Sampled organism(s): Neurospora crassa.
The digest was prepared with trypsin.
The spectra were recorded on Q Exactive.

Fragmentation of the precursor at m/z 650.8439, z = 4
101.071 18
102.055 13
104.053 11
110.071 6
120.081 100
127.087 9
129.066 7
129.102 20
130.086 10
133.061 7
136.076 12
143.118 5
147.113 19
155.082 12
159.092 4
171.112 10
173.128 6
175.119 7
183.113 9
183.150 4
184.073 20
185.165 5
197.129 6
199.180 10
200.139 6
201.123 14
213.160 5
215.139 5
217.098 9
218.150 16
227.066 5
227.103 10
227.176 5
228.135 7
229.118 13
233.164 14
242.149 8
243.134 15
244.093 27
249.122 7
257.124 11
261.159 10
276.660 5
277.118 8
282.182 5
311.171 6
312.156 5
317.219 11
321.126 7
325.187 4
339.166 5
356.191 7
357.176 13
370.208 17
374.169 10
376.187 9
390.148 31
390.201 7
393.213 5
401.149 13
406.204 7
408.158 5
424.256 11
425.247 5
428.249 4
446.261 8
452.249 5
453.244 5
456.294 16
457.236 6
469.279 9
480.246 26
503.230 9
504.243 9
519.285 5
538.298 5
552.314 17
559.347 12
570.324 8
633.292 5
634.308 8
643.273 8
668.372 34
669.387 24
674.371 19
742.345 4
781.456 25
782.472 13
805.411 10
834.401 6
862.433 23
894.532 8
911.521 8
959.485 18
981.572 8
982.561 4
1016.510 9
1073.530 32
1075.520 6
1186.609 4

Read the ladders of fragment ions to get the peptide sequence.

The 4+ precursor at m/z 650.8439 corresponds to a neutral mass of 2599.346 Da.

The y series is read from the C-terminus and starts from water plus a proton (19.018):
y1 147.113: +128.095 = K
y2 218.150: +71.037 = A
y3 317.219: +99.069 = V
y4 446.261: +129.042 = E
y5 559.347: +113.086 = L/I
y6 674.371: +115.024 = D
y7 805.411: +131.040 = M
y8 862.433: +57.022 = G
y9 959.485: +97.052 = P
y10 1016.510: +57.025 = G
y11 1073.530: +57.020 = G
y12 1186.609: +113.079 = L/I
Subtracting the last y ion from MH+: 1413.74 = a gap that this step does not resolve

Starting from a proton (1.007), the b series reads from the N-terminus:
b2 171.112: +170.105 = possibly A + V, or G + L/I
b3 242.149: +71.037 = A
b4 370.208: +128.059 = Q
b5 469.279: +99.071 = V
b6 570.324: +101.045 = T
b7 669.387: +99.063 = V
b8 782.472: +113.085 = L/I
b9 911.521: +129.049 = E

Given the precursor mass, the b ion at 911.521 and the y ion at 1186.609 break bonds that are 503.23 apart: a gap that this step does not resolve

The steps fix [gap 170.105]AQVTVLE[gap 503.23]LGGPGMDLEVAK, where a mass stands for residues that they leave open. Each L may be isoleucine.

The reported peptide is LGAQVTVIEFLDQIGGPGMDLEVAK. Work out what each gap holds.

LG weighs 170.106, for the gap of 170.105.
FLDQ weighs 503.238, for the gap of 503.23.
The whole peptide comes to 2599.357 Da, against 2599.346 measured.

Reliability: 99%
Assigned peaks: 120.081 (immonium F), 1073.530 (y11), 244.093 (int. DQ), 480.246 (y9^2), 669.387 (b7), 862.433 (y8), 129.102 (y1-H2O), 674.371 (y6), 147.113 (y1), 959.485 (y9), 101.071 (immonium Q), 370.208 (b4), 552.314 (b6-H2O), 218.150 (y2), 243.134 (int. IE), 201.123 (y2-NH3), 233.164 (int. FL-CO), 357.176 (int. LDQ), 401.149 (int. PGMD), 229.118 (int. LD), 102.055 (immonium E), 782.472 (b8), 155.082 (int. GP), 559.347 (y5), 257.124 (int. GAQ), 104.053 (immonium M), 317.219 (y3), 130.086 (y1-NH3), 261.159 (int. FL), 805.411 (y7), 171.112 (b2), 127.087 (int. GP-CO), 376.187 (int. FLD), 504.243 (int. FLDQ), 1016.510 (y10), 469.279 (b5), 570.324 (b6), 446.261 (y4), 643.273 (int. PGMDLE), 911.521 (b9), 242.149 (b3), 277.118 (int. EF), 228.135 (int. QV), 390.201 (int. IEF), 129.066 (int. GA), 249.122 (int. EF-CO), 356.191 (int. GAQV), 200.139 (y2-H2O), 215.139 (int. IE-CO), 143.118 (a2), 185.165 (int. VI-CO), 213.160 (int. VI), 452.249 (b5-NH3), 428.249 (y4-H2O), 1186.609 (y12), 325.187 (int. IGGP)